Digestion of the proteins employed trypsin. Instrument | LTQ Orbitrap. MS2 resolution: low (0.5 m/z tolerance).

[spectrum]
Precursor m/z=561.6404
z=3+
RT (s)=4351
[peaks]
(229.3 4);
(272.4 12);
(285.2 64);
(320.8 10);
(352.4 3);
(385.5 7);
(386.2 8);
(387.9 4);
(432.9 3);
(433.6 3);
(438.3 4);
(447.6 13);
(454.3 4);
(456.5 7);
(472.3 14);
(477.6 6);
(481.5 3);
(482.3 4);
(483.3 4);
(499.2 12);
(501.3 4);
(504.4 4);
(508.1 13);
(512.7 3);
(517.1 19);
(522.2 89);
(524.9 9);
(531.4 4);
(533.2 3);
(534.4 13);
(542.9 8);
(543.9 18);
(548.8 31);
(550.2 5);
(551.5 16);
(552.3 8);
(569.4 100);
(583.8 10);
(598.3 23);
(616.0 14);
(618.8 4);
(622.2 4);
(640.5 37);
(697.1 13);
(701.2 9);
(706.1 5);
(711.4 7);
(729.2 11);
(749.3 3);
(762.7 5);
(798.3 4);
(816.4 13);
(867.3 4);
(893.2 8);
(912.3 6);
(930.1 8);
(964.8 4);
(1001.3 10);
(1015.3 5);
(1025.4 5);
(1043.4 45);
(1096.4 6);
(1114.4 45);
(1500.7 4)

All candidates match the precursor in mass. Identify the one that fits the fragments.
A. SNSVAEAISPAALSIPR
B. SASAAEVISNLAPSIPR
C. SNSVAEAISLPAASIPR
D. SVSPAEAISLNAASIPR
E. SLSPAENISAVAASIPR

B, namely SASAAEVISNLAPSIPR. Match counts for b and y ions: 8 for A, 21 for B, 10 for C, 6 for D and 7 for E.

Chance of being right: 0.99
Ion assignments:
* 272.4 = y2
* 285.2 = y5²⁺
* 320.8 = y6²⁺
* 454.3 = y4-H2O
* 472.3 = y4
* 477.6 = y9²⁺
* 499.2 = b6-H2O
* 517.1 = b6
* 522.2 = b11²⁺
* 534.4 = y10²⁺
* 548.8 = b12-H2O²⁺
* 569.4 = y5
* 583.8 = y11²⁺
* 598.3 = b7-H2O
* 616.0 = b7
* 622.2 = y6-H2O
* 640.5 = y6
* 729.2 = b8
* 762.7 = y15²⁺
* 816.4 = b9
* 867.3 = y8
* 912.3 = b10-H2O
* 1025.4 = b11-H2O
* 1043.4 = b11
* 1114.4 = b12